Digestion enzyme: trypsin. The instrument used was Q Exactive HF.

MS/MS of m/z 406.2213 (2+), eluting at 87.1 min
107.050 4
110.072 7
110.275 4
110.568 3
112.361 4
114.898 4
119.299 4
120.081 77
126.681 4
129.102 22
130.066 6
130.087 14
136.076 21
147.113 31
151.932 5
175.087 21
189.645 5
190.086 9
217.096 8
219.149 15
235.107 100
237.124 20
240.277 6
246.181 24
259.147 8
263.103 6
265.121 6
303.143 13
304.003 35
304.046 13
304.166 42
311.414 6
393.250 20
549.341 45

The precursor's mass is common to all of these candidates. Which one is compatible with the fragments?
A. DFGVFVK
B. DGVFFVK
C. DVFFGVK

A

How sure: 0.95
Annotated peaks:
120.081	F immonium
129.102	y1-H2O+
130.087	y1-NH3+
147.113	y1+
235.107	a2+
246.181	y2+
263.103	b2+
304.166	internal FGV
393.250	y3+
549.341	y5+